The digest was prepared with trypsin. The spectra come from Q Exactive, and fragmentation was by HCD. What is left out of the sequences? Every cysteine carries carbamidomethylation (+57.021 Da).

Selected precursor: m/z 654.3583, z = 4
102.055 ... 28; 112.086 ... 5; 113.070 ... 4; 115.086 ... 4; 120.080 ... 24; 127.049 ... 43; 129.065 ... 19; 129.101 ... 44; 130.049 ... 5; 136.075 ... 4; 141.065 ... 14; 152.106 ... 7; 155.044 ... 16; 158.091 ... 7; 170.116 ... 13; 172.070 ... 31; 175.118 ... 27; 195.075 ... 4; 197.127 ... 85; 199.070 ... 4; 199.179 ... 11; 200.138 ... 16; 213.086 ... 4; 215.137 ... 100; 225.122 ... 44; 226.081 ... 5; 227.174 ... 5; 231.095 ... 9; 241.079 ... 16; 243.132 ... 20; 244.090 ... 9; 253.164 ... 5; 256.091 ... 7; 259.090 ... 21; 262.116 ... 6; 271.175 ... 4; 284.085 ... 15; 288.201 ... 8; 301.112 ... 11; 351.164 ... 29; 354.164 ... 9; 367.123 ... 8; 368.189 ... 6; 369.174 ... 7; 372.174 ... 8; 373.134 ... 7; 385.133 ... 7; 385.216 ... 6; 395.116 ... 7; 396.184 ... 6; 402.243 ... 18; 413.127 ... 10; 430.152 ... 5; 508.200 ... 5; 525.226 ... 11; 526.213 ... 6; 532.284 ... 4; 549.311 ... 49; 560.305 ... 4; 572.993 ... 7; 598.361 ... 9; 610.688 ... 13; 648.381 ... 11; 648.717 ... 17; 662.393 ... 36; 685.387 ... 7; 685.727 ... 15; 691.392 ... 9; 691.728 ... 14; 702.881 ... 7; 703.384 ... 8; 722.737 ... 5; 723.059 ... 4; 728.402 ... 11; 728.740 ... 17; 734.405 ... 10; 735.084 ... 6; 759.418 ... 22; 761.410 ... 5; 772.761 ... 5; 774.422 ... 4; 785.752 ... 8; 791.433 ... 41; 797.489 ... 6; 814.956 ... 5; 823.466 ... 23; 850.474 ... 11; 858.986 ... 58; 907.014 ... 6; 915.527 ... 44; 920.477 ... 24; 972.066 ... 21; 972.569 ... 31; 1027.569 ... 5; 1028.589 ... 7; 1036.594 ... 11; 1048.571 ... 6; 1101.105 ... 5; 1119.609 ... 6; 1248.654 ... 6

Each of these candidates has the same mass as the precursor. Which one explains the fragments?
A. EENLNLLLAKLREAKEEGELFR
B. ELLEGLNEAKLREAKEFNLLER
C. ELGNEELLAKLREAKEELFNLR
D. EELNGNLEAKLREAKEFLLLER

Answer: C
In terms of matched b and y ions, the counts are 3 for A, 15 for B, 25 for C and 5 for D.

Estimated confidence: 0.99
Peak identities:
ion	m/z
a1+	102.055
immonium R-NH3	112.086
immonium F	120.080
y1-NH3+	158.091
int(GN)	172.070
y1+	175.118
int(LL-CO)	199.179
int(AK)	200.138
a2+	215.137
b2-H2O+	225.122
int(NE-H2O)	226.081
int(LL)	227.174
int(EE-CO)	231.095
int(EE-H2O)	241.079
b2+	243.132
int(NE)	244.090
int(EE)	259.090
int(FN)	262.116
y2-NH3+	271.175
y2+	288.201
int(GNE)	301.112
int(EEL-H2O)	354.164
int(EEL)	372.174
int(NEE)	373.134
y3-NH3+	385.216
b4-H2O+	396.184
y3+	402.243
int(GNEE)	430.152
b5-H2O+	525.226
b5-NH3+	526.213
y4-NH3+	532.284
y4+	549.311
y9++	560.305
y14+++	572.993
y15+++	610.688
y16+++	648.381
y16+++ M+1	648.717
y5+	662.393
y17+++	691.392
y17+++ M+1	691.728
y11++	702.881
y11++ M+1	703.384
y18+++	734.405
y12++	759.418
y6+	791.433
y13-NH3++	814.956
y13++	823.466
y14-NH3++	850.474
y14++	858.986
y15-NH3++	907.014
y15++	915.527
y7+	920.477
y16++	972.066
y16++ M+1	972.569
y17++	1036.594
y8+	1048.571
y18++	1101.105
y9+	1119.609
y10+	1248.654